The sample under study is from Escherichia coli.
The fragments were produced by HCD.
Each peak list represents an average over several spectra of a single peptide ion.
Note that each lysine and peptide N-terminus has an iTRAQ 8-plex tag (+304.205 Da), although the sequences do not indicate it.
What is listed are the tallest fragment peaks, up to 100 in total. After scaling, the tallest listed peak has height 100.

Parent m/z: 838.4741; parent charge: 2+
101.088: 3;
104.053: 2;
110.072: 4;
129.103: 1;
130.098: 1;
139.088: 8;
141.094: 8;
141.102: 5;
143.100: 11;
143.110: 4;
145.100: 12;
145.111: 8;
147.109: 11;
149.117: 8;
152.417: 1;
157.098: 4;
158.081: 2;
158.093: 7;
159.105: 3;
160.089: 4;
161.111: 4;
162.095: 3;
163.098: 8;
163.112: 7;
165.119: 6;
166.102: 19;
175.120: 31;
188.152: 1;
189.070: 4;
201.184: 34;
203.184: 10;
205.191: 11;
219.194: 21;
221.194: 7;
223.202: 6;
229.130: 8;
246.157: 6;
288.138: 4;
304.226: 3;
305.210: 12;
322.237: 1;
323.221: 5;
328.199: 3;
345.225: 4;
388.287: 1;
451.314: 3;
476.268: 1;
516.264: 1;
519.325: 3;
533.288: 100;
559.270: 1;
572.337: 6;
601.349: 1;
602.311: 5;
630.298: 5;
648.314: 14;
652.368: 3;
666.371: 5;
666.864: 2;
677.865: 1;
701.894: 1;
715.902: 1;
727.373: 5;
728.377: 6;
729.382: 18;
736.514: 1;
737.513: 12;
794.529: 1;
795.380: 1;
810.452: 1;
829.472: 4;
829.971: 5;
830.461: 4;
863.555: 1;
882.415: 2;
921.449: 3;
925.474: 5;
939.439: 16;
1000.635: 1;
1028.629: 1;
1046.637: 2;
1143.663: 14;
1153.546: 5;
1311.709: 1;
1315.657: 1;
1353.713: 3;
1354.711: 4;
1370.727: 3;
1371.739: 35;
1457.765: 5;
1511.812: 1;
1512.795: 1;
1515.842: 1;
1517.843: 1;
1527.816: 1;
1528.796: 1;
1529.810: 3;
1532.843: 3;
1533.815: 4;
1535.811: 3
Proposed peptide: KGSFN(deam)GMVAR
How sure: 0.99
Modifications: deamidation on N5
Elemental formula: C59[13C]14H122N20[15N]2O20S
Monoisotopic mass: 1674.9337 Da
Share of listed intensity explained: 40%
Residues the ladder does not order: none
Fragment ions:
- 175.120: y1
- 246.157: y2
- 345.225: y3
- 476.268: y4
- 533.288: y5
- 648.314: y6
- 795.380: y7
- 882.415: y8
- 939.439: y9
- 737.513: b1
- 794.529: b2
- 1028.629: b4
- 1143.663: b5
- 572.337: b5++
- 666.371: b7++
- 715.902: b8++
- 158.093: y1-NH3
- 229.130: y2-NH3
- 328.199: y3-NH3
- 516.264: y5-NH3
- 863.555: b3-H2O
- 1000.635: a4
- 829.472: parent-H2O++
- 829.971: parent-NH3++
- 288.138: int GMV
- 104.053: immonium M
- 305.210: whole tag
- 666.864: b7++ M+1
- 830.461: parent-NH3++ M+1